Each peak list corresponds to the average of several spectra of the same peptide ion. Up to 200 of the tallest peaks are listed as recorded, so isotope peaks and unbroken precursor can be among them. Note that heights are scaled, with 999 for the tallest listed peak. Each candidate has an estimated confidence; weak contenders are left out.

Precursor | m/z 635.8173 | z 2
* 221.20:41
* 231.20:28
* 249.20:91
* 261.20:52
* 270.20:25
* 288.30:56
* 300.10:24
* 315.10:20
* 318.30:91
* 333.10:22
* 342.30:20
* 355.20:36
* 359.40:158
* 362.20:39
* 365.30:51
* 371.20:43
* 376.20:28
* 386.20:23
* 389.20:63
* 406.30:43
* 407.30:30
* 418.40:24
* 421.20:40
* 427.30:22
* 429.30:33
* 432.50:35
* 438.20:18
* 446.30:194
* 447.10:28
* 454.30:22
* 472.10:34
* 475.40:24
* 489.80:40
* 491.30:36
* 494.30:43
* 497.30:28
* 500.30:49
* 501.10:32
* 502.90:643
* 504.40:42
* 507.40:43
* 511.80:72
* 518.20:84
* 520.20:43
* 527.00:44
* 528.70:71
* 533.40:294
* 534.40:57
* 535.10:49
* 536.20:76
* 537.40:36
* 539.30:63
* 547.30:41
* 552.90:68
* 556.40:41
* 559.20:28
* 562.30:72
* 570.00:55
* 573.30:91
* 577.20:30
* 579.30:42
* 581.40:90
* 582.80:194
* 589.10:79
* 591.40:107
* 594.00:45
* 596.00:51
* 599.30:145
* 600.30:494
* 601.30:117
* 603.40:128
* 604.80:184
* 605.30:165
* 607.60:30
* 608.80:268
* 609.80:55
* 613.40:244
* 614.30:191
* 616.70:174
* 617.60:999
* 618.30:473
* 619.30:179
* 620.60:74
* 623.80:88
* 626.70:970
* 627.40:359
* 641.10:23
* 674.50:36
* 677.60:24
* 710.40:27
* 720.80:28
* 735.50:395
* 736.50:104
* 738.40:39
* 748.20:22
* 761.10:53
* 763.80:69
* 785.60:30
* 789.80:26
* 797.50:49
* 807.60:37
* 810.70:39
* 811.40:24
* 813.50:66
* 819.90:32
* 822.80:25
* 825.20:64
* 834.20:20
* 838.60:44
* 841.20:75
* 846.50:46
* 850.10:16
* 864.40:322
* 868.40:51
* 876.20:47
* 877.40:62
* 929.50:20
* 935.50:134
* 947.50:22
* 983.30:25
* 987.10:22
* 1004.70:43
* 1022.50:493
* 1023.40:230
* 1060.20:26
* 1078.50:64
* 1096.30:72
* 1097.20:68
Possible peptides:
1) FTSAETTSSAIR: 99%
Formula: C53H87N15O21
Theoretical neutral mass: 1269.6201 Da
Backbone bonds with an ion: 8 of 11
Protein's organism: Schizosaccharomyces pombe
Order not fixed by the main ion series: F1-T2, I11-R12
Explained peaks: precursor-H2O++ (626.70) | y10-H2O++ (502.90) | y10 (1022.50) | y7 (735.50) | y8 (864.40) | y5 (533.40) | y10 iso1 (1023.40) | y4 (446.30) | y3 (359.40) | y9 (935.50) | y7 iso1 (736.50) | b2 (249.20) | b5-H2O (518.20) | b5 (536.20) | b11-H2O (1078.50) | b4-H2O (389.20) | y5 iso1 (534.40) | y2 (288.30) | y8-H2O (846.50) | a2 (221.20) | b7 (738.40) | y4 iso1 (447.10) | b2-H2O (231.20)

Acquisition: Organism of origin: Schizosaccharomyces pombe. The data were collected using CID fragmentation. Fragment masses are of low resolution, good to about 0.5 m/z.